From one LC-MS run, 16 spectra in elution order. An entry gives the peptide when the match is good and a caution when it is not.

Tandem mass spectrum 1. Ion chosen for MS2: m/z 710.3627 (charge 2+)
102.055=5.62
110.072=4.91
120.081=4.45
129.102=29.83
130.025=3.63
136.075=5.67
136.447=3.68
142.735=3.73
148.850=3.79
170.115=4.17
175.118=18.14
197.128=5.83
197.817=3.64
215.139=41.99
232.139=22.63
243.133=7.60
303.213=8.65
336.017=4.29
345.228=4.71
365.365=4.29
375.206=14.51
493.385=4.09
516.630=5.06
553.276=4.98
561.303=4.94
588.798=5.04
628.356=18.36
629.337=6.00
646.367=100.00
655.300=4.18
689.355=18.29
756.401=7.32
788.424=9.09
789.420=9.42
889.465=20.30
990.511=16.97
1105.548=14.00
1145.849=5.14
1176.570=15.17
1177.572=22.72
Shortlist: {"ELADTTVQEEKR selected as M+1": 0.99}
Elemental formula: C58H99N17O24
Intensity explained: 43%
Fragment matches: a1 102.055 | y1 175.118 | a2 215.139 | b2 243.133 | y2 303.213 | y9^2+ 553.276 | y4 561.303 | y10^2+ 588.798 | y5 689.355 | y6 788.424 | y7 889.465 | y8 990.511 | y9 1105.548 | y10 1176.570 | y10 isotope 1177.572

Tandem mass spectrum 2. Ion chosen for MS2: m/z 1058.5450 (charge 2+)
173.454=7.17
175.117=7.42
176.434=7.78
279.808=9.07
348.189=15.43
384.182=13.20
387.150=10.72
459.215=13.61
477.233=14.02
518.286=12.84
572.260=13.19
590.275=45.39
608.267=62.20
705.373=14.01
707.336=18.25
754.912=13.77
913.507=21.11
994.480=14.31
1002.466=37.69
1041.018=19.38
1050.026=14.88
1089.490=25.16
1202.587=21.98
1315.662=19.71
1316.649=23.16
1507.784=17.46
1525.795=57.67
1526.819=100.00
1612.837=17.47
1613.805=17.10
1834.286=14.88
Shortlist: {"KGESTSPILLSGTHVMEGSGK selected as M+1": 0.99}
Elemental formula: C89H151N25O32S
Intensity explained: 59%
Fragment matches: y4 348.189 | b4-H2O 384.182 | y5-H2O 459.215 | y5 477.233 | b6-H2O 572.260 | b6 590.275 | y6 608.267 | y7 707.336 | b9 913.507 | y10 1002.466 | y11 1089.490 | y12 1202.587 | y13 1315.662 | b15 1507.784 | y15 1525.795 | y16 1612.837

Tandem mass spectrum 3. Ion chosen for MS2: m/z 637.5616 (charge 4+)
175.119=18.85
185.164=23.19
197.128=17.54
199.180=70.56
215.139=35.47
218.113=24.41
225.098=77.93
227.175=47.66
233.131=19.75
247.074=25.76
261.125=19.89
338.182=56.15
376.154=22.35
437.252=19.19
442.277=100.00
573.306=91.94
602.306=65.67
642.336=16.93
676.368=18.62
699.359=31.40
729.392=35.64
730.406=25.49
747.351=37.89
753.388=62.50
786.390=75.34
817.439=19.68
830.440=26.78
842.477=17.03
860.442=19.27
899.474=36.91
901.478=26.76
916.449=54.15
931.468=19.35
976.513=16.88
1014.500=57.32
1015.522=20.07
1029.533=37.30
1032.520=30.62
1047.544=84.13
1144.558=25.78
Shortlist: {"SHLVLSDFEKDEAEESKC[+57.0215]PLGR selected as M+1": 0.90}
Elemental formula: C108H172N30O39S
Intensity explained: 27%
Fragment matches: y1 175.119 | b2 225.098 | b3 338.182 | b4 437.252 | y4 442.277 | y5 602.306 | y6 730.406 | y7 817.439 | b8 899.474

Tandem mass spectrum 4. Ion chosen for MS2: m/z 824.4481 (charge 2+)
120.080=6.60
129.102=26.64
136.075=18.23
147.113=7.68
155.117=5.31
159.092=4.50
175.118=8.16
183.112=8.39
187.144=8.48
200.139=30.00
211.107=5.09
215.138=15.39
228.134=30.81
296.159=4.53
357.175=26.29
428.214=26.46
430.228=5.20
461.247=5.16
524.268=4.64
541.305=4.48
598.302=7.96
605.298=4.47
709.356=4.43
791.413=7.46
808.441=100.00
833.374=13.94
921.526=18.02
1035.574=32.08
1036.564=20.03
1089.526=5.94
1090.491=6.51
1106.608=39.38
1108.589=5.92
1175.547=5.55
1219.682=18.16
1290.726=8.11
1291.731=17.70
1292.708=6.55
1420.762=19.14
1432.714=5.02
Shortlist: {"NLEALANIPIHQSAR selected as M+1": 0.90}
Elemental formula: C71H119N23O22
Intensity explained: 66%
Fragment matches: y1 175.118 | a2 200.139 | b2-NH3 211.107 | b2 228.134 | b3 357.175 | b4 428.214 | y4 461.247 | b5-NH3 524.268 | b5 541.305 | y5 598.302 | b7-NH3 709.356 | y7-NH3 791.413 | y7 808.441 | y8 921.526 | y9 1035.574 | y10 1106.608 | y11 1219.682 | y12 1290.726 | y12 isotope 1291.731

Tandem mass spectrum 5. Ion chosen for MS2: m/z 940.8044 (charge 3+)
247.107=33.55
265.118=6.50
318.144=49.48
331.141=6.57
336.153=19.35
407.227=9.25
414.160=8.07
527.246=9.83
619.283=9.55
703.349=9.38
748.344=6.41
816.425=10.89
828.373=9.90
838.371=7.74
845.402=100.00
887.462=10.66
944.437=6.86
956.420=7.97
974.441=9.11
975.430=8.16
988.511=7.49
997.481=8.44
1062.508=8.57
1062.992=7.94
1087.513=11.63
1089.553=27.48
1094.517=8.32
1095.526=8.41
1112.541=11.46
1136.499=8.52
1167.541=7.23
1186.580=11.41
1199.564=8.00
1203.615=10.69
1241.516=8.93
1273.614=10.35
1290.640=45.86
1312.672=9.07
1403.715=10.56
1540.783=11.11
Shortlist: {"YTAVPSNDLKDSLAASVLEPGAENETK selected as M+1": 0.90}
Elemental formula: C121H195N31O46
Intensity explained: 56%
Fragment matches: b2-H2O 247.107 | b2 265.118 | b3-H2O 318.144 | b3 336.153 | internal-PSND 414.160 | internal-PSNDL 527.246 | y7 748.344 | y8-NH3 828.373 | y8 845.402 | b9-NH3 944.437 | y9-H2O 956.420 | y9 974.441 | y10 1087.513 | b10 1089.553 | y11 1186.580 | y12 1273.614

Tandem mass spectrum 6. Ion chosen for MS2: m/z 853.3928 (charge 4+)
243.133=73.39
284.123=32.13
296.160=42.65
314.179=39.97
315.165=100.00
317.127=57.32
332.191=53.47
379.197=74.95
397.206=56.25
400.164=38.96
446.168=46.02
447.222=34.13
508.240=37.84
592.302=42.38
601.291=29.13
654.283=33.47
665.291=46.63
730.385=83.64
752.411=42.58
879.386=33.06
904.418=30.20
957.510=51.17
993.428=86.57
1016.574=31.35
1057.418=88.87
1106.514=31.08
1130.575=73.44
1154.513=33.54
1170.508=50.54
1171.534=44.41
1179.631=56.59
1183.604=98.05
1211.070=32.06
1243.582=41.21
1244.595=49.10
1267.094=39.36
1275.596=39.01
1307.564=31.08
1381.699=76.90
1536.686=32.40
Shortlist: {"ELATEC[+57.0215]GVELDEEKTAVIDHLNYDM[+15.9949]ADQGK selected as M+1": 0.90}
Elemental formula: C142H225N37O56S2
Intensity explained: 56%
Fragment matches: b2 243.133 | b3-H2O 296.160 | y3-H2O 314.179 | y3-NH3 315.165 | internal-C[+57.0215]GV 317.127 | y3 332.191 | b4-H2O 397.206 | internal-EC[+57.0215]GV 446.168 | y4 447.222 | y6-CH4SO 601.291 | y11^2+ 654.283 | y6 665.291 | b16-H2O^2+ 879.386 | y9-CH4SO 993.428 | y9 1057.418 | y10-CH4SO 1106.514 | y20^2+ 1154.513 | y10 1170.508 | y21^2+ 1211.070 | y22-CH4SO^2+ 1243.582 | y22-NH3^2+ 1267.094 | y22^2+ 1275.596 | y11 1307.564

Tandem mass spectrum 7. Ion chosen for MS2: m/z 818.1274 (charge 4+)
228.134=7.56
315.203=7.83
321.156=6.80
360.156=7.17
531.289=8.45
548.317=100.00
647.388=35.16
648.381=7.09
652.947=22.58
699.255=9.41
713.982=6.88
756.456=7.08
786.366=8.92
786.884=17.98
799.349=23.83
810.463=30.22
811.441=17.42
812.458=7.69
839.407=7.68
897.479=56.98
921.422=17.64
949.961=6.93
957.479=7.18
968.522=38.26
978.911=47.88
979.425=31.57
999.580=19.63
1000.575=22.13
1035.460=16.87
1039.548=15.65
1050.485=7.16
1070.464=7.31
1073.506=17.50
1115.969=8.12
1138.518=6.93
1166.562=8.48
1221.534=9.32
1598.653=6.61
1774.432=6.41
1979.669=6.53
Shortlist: {"STDEHELKYDQHNPFDIC[+57.0215]AASYVPIYR selected as M+1": 0.70, "STDEHELKYDQHN[+0.9840]PFDIC[+57.0215]AASYVPIYR": 0.15}
Fragment matches under the best match: y2-NH3 321.156 | internal-PFD 360.156 | y4-NH3 531.289 | y4 548.317 | y5 647.388 | b16^3+ 652.947 | b6 699.255 | b13^2+ 799.349 | y6 810.463 | y7 897.479 | b15^2+ 921.422 | y8 968.522 | b16^2+ 978.911 | b17^2+ 1035.460 | y9 1039.548 | b21-NH3^2+ 1221.534

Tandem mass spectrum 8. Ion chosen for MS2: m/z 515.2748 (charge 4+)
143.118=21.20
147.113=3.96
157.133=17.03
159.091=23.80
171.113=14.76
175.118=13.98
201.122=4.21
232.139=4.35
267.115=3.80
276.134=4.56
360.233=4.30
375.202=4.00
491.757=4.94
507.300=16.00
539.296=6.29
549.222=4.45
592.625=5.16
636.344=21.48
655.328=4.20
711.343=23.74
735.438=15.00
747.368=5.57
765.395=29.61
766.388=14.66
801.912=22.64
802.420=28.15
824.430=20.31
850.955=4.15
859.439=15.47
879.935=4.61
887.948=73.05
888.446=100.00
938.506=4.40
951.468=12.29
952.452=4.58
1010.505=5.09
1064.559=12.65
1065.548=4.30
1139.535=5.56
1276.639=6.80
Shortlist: {"VAIGN[+0.9840]GLRPDIWEEFKGR": 0.90}
Elemental formula: C93H144N26O27
Mass error: +0.3 ppm
Intensity explained: 72%
Fragment matches: a2 143.118 | imm W 159.091 | b2 171.113 | y1 175.118 | y2 232.139 | y3 360.233 | y4 507.300 | y5 636.344 | y6-H2O 747.368 | y6 765.395 | y13^2+ 801.912 | y13^2+ isotope 802.420 | y14^2+ 859.439 | y15^2+ 887.948 | y15^2+ isotope 888.446 | y7 951.468 | y8 1064.559 | y10 1276.639

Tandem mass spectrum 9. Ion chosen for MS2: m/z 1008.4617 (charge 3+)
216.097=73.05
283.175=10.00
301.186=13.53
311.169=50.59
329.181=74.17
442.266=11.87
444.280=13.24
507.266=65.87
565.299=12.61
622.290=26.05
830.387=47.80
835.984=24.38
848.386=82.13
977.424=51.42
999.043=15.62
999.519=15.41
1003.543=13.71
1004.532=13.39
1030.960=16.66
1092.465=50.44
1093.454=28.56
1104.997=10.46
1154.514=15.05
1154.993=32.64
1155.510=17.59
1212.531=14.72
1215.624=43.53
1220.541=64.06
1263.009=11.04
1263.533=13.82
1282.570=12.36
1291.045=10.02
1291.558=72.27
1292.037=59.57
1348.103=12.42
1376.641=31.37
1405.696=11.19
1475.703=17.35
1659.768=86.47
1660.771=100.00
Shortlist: {"NTLIGTDTFGN[+0.9840]NDPWGVKDEPEDFQGR": 0.50, "NTLIGTDTFGNN[+0.9840]DPWGVKDEPEDFQGR": 0.45}
Same sequence; the site is what is uncertain.
Fragment matches under the best match: b2 216.097 | a3 301.186 | b3-H2O 311.169 | b3 329.181 | b4 442.266 | y4 507.266 | y5 622.290 | y14^2+ 830.387 | y7 848.386 | y8 977.424 | y18^2+ 1030.960 | y9 1092.465 | y20^2+ 1154.993 | y21^2+ 1212.531 | y10 1220.541 | y23-H2O^2+ 1282.570 | y23^2+ 1291.558 | y24^2+ 1348.103 | y12 1376.641 | y14 1659.768 | y14 isotope 1660.771

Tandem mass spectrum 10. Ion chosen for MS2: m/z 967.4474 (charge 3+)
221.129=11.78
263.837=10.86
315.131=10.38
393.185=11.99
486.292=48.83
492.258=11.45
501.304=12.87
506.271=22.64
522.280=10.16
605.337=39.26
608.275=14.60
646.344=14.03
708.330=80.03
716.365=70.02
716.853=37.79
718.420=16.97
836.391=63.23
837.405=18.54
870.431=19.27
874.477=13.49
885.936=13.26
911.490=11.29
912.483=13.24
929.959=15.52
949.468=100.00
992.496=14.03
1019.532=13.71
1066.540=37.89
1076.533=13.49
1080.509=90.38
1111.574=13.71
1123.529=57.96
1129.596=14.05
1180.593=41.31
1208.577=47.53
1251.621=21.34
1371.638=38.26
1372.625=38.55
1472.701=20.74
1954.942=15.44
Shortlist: {"VPASHIIGDEGM[+15.9949]GFTYQMLQFQEER selected as M+1": 0.99}
Elemental formula: C127H191N33O41S2
Intensity explained: 48%
Fragment matches: b5 492.258 | internal-PASHI 506.271 | b6 605.337 | y5 708.330 | b7 718.420 | y6 836.391 | y7 949.468 | b10 1019.532 | b11 1076.533 | y8 1080.509 | y9 1208.577 | y10 1371.638 | y11 1472.701

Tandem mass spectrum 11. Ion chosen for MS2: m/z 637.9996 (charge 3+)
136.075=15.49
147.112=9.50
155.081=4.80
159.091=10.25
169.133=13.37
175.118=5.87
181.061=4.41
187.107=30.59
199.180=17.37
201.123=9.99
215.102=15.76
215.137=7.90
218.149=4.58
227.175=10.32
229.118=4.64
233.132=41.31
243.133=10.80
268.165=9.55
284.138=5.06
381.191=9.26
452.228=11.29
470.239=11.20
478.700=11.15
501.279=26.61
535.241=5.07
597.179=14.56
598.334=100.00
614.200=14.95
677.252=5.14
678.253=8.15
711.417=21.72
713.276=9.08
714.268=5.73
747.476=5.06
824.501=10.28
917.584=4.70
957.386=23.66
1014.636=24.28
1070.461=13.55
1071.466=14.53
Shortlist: {"QDDGSEVKDIILPPWAK selected as M+1": 0.90}
Elemental formula: C86H135N21O28
Intensity explained: 55%
Fragment matches: y1 147.112 | imm W 159.091 | internal-II-CO 199.180 | y2-NH3 201.123 | y2 218.149 | internal-II 227.175 | internal-EV 229.118 | internal-PW 284.138 | internal-PPW 381.191 | internal-PPWA 452.228 | b9-H2O^2+ 478.700 | y4 501.279 | b10-H2O^2+ 535.241 | y5 598.334 | b6-H2O 614.200 | y6 711.417 | b7-H2O 713.276 | y7 824.501 | b10-NH3 1070.461 | b10-NH3 isotope 1071.466

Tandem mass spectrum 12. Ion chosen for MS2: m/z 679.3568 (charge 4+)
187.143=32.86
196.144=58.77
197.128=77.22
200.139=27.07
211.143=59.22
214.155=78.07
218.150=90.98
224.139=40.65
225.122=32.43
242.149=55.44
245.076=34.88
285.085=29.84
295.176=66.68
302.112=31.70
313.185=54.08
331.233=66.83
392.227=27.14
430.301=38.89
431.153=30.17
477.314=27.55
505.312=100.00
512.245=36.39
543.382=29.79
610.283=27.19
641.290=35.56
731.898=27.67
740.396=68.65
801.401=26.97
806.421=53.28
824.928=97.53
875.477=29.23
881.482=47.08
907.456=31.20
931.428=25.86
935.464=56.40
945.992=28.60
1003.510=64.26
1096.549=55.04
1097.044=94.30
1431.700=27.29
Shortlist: {"QLAPIWDELGEKFNDK[+57.0215]DDIVIAK": 0.40, "QLAPIWDELGEK[+57.0215]FNDKDDIVIAK": 0.35}
Same sequence; the site is what is uncertain.
Fragment matches under the best match: y2-H2O 200.139 | internal-PI 211.143 | a2 214.155 | y2 218.150 | b2-H2O 224.139 | b2-NH3 225.122 | b2 242.149 | internal-DE 245.076 | b3-H2O 295.176 | internal-WD 302.112 | b3 313.185 | y3 331.233 | b4-H2O 392.227 | y4 430.301 | internal-WDE 431.153 | b5-H2O 505.312 | internal-PIWD 512.245 | y5 543.382 | internal-PIWDE 641.290 | y12^2+ 731.898 | b7-H2O 806.421 | y14^2+ 824.928 | b8-H2O 935.464 | y16^2+ 945.992 | y17^2+ 1003.510 | y18^2+ 1096.549 | y18^2+ isotope 1097.044

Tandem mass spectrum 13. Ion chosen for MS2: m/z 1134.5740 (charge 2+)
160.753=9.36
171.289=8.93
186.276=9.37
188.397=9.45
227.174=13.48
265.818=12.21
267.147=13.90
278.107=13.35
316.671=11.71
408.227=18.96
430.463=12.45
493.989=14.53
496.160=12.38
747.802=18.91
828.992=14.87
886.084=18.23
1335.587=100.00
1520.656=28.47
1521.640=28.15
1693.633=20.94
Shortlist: {"LIFFLLGQPSSEQNQESSSR selected as M+1": 0.60}
Fragment matches: b2 227.174 | internal-IFF 408.227 | y12 1335.587 | y14 1520.656

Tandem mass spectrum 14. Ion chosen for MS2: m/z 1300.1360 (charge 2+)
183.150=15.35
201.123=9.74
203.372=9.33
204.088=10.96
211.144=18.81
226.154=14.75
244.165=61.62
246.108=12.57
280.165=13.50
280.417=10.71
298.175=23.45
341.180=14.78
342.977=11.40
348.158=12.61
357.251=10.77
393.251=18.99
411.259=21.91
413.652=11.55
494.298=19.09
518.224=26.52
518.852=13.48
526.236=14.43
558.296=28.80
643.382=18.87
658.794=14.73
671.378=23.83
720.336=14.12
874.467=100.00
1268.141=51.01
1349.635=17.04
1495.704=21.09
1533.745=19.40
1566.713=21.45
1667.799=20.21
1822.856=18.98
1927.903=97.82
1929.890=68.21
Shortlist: {"LPLSLM[+15.9949]PYTAFTDEEPFSADLPK selected as M+1": 0.90}
Elemental formula: C120H180N24O38S
Intensity explained: 64%
Fragment matches: a2 183.150 | internal-LS 201.123 | b2 211.144 | y2-H2O 226.154 | y2 244.165 | internal-PLS-H2O 280.165 | internal-PLS 298.175 | internal-SLM[+15.9949] 348.158 | y3 357.251 | b4-H2O 393.251 | b4 411.259 | internal-PFSAD 518.224 | internal-PLSLM[+15.9949] 558.296 | a6 643.382 | b6 671.378 | y8 874.467 | y13 1495.704 | y14 1566.713 | y15 1667.799 | y17 1927.903

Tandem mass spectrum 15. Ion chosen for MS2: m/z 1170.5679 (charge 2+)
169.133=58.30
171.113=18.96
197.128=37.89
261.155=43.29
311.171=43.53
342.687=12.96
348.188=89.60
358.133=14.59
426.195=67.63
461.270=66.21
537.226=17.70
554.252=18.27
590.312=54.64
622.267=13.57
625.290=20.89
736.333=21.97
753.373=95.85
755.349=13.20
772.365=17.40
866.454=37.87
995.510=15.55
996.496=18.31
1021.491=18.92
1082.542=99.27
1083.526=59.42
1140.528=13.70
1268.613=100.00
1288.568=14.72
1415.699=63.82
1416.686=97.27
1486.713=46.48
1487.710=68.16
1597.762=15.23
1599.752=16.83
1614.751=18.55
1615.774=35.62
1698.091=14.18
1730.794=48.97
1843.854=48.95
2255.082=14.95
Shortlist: {"GIEPVNDQAFWSEIYELSNK selected as M+1": 0.99}
Elemental formula: C106H155N25O35
Intensity explained: 72%
Fragment matches: internal-PV-CO 169.133 | b2 171.113 | internal-PV 197.128 | y2 261.155 | internal-PVN 311.171 | y3 348.188 | internal-NDQ 358.133 | internal-PVND 426.195 | y4 461.270 | internal-PVNDQ 554.252 | y5 590.312 | internal-PVNDQA 625.290 | y6 753.373 | y7 866.454 | y8 995.510 | y9 1082.542 | y10 1268.613 | y11 1415.699 | y12 1486.713 | y12 isotope 1487.710 | y13-NH3 1597.762 | y13 1614.751 | y15 1843.854

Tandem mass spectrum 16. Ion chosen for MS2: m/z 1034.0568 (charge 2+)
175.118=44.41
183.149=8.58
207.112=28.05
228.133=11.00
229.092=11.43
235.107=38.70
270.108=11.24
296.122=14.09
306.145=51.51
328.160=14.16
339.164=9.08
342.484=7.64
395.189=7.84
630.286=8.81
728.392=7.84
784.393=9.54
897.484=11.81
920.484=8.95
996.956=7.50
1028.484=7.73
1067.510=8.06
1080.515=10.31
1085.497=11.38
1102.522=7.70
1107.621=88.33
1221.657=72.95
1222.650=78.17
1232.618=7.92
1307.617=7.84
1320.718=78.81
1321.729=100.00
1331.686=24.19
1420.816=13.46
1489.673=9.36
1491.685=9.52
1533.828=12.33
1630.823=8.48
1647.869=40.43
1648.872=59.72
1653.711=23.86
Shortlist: {"SFAINNVVNPIIYAFIDR selected as M+1": 0.95}
Elemental formula: C97H148N24O26
Intensity explained: 77%
Fragment matches: y1 175.118 | a2 207.112 | internal-IN 228.133 | internal-NN 229.092 | b2 235.107 | b3 306.145 | internal-NNV 328.160 | b6-NH3 630.286 | y6 784.393 | y7 897.484 | y9 1107.621 | y10 1221.657 | y10 isotope 1222.650 | y11 1320.718 | y11 isotope 1321.729 | y13 1533.828 | y14-NH3 1630.823 | y14 1647.869 | y14 isotope 1648.872

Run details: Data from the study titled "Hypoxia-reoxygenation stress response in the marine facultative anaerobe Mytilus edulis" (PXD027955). Sampled organism(s): Mytilus edulis. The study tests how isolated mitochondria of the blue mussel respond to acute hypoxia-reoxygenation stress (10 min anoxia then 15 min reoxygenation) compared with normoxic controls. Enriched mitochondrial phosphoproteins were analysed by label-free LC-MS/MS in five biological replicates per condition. The sample: material: digestive gland mitochondria; extract: phosphoprotein enrichment; treatment: hypoxia-reoxygenation (10 min anoxia, 15 min reoxygenation). Digestion was done with trypsin. Run on Q Exactive.